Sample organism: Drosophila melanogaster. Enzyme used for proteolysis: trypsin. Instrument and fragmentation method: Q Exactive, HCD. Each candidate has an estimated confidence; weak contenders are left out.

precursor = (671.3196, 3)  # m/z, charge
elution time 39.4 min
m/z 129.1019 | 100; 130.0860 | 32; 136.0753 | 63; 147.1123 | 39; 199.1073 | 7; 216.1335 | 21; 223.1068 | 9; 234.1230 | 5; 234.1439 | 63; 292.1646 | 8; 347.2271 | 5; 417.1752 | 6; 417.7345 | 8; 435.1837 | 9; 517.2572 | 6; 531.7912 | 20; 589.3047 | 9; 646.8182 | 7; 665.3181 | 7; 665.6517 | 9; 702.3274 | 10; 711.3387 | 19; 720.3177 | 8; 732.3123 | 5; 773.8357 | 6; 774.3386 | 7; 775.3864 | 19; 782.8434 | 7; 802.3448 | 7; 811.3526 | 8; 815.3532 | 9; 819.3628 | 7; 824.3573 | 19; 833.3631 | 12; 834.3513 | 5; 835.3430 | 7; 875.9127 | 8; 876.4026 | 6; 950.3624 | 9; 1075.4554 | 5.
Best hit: [Gln->pyro-Glu]-QTSYKEDDLDRETTISK [confident, 99%]
Modified residues: cyclisation to pyroglutamate on the N-terminus
Monoisotopic mass: 2010.9382 Da
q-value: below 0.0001
Measured neutral mass: 2010.937 Da
Order not fixed by the main ion series: Q1-Y4, L9-D10, R11-E12
Peak identities: 147.1123: y1, 234.1439: y2, 347.2271: y3, 417.7345: y7^2+, 531.7912: y9^2+, 589.3047: y10^2+, 646.8182: y11^2+, 711.3387: y12^2+, 775.3864: y13^2+, 720.3177: b6, 835.3430: b7, 950.3624: b8, 732.3123: b12^2+, 782.8434: b13^2+, 833.3631: b14^2+, 129.1019: y1-H2O, 130.0860: y1-NH3, 216.1335: y2-H2O, 702.3274: y12-H2O^2+, 773.8357: b13-H2O^2+, 824.3573: b14-H2O^2+, 665.3181: p-H2O^3+, 292.1646: internal YK, 136.0753: imm. Y, 665.6517: p-H2O^3+ 13C, 774.3386: b13-H2O^2+ 13C